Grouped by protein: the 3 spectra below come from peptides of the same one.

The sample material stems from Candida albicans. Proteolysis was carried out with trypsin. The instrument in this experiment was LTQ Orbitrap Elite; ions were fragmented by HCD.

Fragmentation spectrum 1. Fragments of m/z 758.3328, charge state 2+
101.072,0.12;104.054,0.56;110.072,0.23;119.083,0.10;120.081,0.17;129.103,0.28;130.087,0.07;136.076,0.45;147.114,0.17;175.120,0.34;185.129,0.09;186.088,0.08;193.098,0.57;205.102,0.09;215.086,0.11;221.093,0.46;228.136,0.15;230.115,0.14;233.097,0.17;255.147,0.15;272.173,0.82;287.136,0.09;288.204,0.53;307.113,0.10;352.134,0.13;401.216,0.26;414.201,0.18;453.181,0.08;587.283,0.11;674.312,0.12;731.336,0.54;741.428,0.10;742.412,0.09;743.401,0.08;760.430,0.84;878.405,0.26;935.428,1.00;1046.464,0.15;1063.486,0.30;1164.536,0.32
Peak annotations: 175.120 y1 +R, 272.173 y2 +P, 401.216 y3 +E, 587.283 y5 +AD, 674.312 y6 +S, 731.336 y7 +G, 878.405 y8 +F, 935.428 y9 +G, 1063.486 y10 +Q, 1164.536 y11 +T, 221.093 b2 +GY, 352.134 b3 +M, 453.181 b4 +T, 255.147 y2-NH3, 1046.464 y10-NH3, 193.098 a2, 186.088 int. QG, 205.102 int. MT-CO, 215.086 int. MT-H2O, 230.115 int. TQ, 233.097 int. MT, 287.136 int. TQG, 101.072 imm. Q, 104.054 imm. M, 120.081 imm. F, 136.076 imm. Y
Candidate: GYMTQGFGSADEPR
Reliability: 99%

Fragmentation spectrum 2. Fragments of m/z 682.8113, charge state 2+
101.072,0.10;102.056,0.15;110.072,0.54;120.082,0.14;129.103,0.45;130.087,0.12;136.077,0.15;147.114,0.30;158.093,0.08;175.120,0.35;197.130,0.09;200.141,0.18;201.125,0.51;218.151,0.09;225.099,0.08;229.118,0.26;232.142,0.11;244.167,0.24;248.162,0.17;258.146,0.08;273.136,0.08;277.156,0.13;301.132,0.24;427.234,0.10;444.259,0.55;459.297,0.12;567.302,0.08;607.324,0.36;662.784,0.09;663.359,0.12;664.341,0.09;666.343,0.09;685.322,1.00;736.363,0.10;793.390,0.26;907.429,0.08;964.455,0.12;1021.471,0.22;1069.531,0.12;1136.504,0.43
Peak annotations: 175.120 y1 +R, 444.259 y4 +PTA, 607.324 y5 +Y, 736.363 y6 +E, 793.390 y7 +G, 907.429 y8 +N, 964.455 y9 +G, 1021.471 y10 +G, 1136.504 y11 +D, 229.118 b2 +VE, 158.093 y1-NH3, 427.234 y4-NH3, 201.125 a2, 102.056 imm. E, 136.077 imm. Y
Candidate: VEDGGNGEYPTAR
Reliability: 99%

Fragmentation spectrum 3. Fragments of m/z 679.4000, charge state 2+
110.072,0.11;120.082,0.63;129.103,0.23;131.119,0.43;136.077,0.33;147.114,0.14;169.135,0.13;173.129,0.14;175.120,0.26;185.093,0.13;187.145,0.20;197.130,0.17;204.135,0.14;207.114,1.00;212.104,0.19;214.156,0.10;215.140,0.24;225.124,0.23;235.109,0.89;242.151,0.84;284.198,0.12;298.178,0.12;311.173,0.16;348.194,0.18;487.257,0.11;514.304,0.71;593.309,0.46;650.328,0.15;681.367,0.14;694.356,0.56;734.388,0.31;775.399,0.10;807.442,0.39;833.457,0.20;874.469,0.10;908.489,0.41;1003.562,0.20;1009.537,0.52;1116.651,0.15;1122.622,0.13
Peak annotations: 147.114 y1 +K, 204.135 y2 +G, 514.304 y5 +PNV, 734.388 y7 +GY, 833.457 y8 +V, 1003.562 y10 +GL, 1116.651 y11 +I, 242.151 b2 +LQ, 129.103 y1-H2O, 225.124 b2-NH3, 214.156 a2, 284.198 int. IGL, 311.173 int. PNV, 136.077 imm. Y
Candidate: LQIGLVGYPNVGK
Reliability: 99%
Likely interfering peptide: SFLTTITPSAYR, charge 2, m/z 678.86; its peaks: 175.120 y1, 235.109 b2, 348.194 b3, 593.309 y5, 694.356 y6, 807.442 y7, 908.489 y8, 1009.537 y9, 1122.622 y10

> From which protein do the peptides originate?
GTPase (CAALFM_C602230WA, Q59S77).

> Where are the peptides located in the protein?
LQIGLVGYPNVGK (356-368), VEDGGNGEYPTAR (465-477), GYMTQGFGSADEPR (488-501).

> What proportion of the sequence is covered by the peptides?
Coverage 6% (40/684 residues).